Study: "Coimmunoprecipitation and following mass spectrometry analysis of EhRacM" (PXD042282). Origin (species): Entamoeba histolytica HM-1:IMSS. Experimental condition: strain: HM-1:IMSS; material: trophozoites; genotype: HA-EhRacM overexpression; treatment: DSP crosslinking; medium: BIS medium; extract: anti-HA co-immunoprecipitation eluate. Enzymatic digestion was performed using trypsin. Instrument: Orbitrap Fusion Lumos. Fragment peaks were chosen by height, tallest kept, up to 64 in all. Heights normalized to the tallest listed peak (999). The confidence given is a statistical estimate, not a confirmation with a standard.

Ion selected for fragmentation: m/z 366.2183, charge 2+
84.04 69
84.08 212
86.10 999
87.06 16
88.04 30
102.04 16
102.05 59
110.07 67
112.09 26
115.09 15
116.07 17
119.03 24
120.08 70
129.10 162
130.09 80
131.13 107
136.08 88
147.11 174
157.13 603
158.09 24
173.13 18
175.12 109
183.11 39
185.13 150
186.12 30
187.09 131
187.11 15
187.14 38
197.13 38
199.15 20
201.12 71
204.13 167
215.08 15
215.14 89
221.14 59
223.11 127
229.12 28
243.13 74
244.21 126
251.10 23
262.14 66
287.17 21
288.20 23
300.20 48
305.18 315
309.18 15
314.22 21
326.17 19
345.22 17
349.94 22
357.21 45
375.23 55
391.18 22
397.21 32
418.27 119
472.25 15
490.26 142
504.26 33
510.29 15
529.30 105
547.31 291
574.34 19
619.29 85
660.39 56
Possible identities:
* ALEITGK (confidence 99%)
Modified residues: none | Formula: C32H58N8O11 | Theoretical neutral mass: 730.4225 Da | Explained intensity: 69% | Bond coverage: 6 of 6 | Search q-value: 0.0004 | Protein match: Protein farnesyltransferase/geranylgeranyltransferase type-1 subunit alpha (EHI_074760, A0A8U0WPZ6) | Species: Entamoeba histolytica | Measured neutral mass: 730.422 Da | Order not fixed by the main ion series: none
Peak assignments: 84.04 (imm E-H2O) | 84.08 (imm K-NH3) | 86.10 (imm L/I) | 102.05 (imm E) | 129.10 (y1-H2O) | 130.09 (y1-NH3) | 147.11 (y1) | 157.13 (a2) | 185.13 (b2) | 186.12 (y2-H2O) | 187.11 (y2-NH3) | 187.14 (internal IT-CO) | 197.13 (internal IT-H2O) | 201.12 (y4-NH3++) | 204.13 (y2) | 215.14 (internal IT) | 243.13 (internal LE) | 287.17 (y3-H2O) | 305.18 (y3) | 357.21 (precursor-H2O++) | 418.27 (y4) | 510.29 (b5-H2O) | 529.30 (y5-H2O) | 547.31 (y5) | 660.39 (y6)